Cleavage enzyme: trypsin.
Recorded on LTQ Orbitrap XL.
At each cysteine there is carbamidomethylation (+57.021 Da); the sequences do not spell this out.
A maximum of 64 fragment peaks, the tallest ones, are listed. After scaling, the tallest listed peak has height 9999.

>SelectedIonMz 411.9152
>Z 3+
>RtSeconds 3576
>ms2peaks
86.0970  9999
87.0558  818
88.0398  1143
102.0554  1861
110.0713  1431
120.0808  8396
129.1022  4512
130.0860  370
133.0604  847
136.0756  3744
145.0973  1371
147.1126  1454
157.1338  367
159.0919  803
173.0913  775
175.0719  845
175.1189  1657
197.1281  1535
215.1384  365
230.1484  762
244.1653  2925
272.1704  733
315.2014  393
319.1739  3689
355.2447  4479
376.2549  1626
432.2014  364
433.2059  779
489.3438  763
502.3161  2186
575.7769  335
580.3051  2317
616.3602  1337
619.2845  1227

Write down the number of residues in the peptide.
It has 10 residues.

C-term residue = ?
Lysine (K).

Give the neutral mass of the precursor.
1232.724 Da, which is the difference m/z − 1.00728 multiplied by 3.

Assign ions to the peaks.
{"86.0970": "immonium L/I", "87.0558": "immonium N", "102.0554": "immonium E", "120.0808": "b_2-NH3²⁺", "129.1022": "y_1-H2O", "130.0860": "y_1-NH3", "147.1126": "y_1", "197.1281": "internal-IT-H2O", "215.1384": "internal-IT", "230.1484": "internal-TK", "355.2447": "b_3", "376.2549": "y_3", "489.3438": "y_4", "502.3161": "b_4", "616.3602": "b_5"}

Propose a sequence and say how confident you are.
* RVVFNEITKK (prob. 99%)

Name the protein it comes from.
DNA topoisomerase 1 (topA, Q88KZ9), residues 142 to 151.

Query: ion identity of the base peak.
The annotation at m/z 86.0970 is immonium L/I, which stands for the immonium ion of leucine or isoleucine.

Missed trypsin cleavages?
2, after R1 and K9.

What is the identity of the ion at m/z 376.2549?
That peak, m/z 376.2549, is y_3: the last 3 residues (TKK), charge 1+.